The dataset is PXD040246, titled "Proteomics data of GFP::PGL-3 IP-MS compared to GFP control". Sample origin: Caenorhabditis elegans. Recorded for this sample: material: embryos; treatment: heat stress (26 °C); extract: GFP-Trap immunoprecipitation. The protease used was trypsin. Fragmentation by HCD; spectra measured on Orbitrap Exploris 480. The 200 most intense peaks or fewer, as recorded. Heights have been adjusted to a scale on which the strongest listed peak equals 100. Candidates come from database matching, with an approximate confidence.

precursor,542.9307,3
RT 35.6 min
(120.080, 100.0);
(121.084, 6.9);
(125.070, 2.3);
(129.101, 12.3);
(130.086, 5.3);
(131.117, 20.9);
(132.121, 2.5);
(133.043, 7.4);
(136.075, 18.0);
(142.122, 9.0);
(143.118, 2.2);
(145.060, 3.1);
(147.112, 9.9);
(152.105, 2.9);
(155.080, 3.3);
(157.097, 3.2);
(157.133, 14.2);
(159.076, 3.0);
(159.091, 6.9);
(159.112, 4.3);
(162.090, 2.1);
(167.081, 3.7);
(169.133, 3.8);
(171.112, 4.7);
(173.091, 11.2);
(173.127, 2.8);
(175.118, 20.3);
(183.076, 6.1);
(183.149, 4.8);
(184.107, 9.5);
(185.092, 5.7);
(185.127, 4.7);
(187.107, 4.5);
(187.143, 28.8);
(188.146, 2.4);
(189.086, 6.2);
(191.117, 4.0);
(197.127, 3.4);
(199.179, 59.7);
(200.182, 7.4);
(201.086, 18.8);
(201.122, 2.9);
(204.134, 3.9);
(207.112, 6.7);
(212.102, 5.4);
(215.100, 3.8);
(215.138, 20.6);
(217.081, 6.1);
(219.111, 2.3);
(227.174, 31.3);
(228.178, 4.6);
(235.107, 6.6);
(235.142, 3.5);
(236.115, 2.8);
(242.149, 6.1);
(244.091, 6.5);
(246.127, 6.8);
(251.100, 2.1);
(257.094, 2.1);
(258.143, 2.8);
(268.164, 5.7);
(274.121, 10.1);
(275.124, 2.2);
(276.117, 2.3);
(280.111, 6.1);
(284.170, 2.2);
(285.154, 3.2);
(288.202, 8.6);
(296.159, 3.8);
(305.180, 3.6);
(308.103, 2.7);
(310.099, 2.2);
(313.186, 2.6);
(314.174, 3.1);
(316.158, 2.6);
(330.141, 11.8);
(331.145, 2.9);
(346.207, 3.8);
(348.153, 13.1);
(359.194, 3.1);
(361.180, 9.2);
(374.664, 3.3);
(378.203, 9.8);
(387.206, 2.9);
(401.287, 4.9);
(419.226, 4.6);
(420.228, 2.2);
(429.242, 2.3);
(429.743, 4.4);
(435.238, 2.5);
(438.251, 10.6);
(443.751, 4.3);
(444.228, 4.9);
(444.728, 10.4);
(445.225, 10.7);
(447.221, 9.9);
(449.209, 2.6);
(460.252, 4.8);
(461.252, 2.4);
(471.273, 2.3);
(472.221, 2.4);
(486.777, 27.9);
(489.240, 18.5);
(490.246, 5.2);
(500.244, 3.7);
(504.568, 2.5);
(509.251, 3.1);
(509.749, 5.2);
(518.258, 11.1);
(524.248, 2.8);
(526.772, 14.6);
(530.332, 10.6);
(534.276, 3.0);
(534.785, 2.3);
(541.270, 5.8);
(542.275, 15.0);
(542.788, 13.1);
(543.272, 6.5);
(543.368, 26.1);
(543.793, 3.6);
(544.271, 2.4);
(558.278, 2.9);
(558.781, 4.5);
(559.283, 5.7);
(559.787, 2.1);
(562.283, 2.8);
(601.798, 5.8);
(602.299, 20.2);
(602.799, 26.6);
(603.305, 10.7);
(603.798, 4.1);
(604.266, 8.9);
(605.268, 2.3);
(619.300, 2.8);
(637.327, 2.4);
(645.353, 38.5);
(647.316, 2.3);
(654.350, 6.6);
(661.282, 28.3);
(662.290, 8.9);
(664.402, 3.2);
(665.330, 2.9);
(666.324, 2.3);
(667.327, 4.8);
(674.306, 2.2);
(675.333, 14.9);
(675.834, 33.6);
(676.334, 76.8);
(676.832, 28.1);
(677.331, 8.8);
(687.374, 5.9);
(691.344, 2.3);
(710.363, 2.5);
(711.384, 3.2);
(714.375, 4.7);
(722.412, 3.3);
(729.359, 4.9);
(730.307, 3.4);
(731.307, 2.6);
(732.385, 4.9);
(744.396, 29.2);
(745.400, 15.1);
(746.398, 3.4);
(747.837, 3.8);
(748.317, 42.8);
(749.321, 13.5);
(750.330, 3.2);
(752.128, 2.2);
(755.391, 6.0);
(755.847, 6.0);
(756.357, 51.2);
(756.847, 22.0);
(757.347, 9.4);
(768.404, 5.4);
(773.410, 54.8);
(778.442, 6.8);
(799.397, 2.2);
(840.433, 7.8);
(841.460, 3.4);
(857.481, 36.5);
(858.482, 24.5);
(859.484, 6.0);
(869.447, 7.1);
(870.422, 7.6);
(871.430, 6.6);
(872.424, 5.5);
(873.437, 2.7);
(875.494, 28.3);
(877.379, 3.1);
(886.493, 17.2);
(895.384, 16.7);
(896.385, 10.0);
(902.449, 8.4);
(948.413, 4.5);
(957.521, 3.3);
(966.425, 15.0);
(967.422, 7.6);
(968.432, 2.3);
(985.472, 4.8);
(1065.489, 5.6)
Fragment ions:
  175.118 y1
  361.180 y3
  489.240 y4
  604.266 y5
  661.282 y6
  748.317 y7
  374.664 y7^2
  895.384 y8
  966.425 y9
  1065.489 y10
  215.138 b2
  562.283 b5
  732.385 b7
  236.115 y4-H2O^2
  730.307 y7-H2O
  877.379 y8-H2O
  948.413 y9-H2O
  524.248 y10-H2O^2
  197.127 b2-H2O
  714.375 b7-H2O
  187.143 a2
  330.141 internal-PSY-H2O
  348.153 internal-PSY
  447.221 internal-PSYV
  518.258 internal-PSYVA
  120.080 F immonium
  136.075 Y immonium
  121.084 F immonium 13C
  188.146 a2 13C
  331.145 internal-PSY-H2O 13C
  490.246 y4 13C
  605.268 y5 13C
  662.290 y6 13C
  731.307 y7-H2O 13C
  749.321 y7 13C
  750.330 y7 13C2
  896.385 y8 13C
  967.422 y9 13C
  968.432 y9 13C2
Possible identities:
1) ITPSYVAFSGDQGER (almost certain)
Modified residues: none
Formula: C71H107N19O25
Matched intensity: 26%
Cleavages seen: 10 of 14
Source protein: Endoplasmic reticulum chaperone BiP homolog (hsp-4, P20163)
Protein positions: 63-77
Species: Caenorhabditis elegans
Precursor neutral mass: 1625.770 Da
Residues the ladder does not order: I1-T2, P3-Y5, G13-E14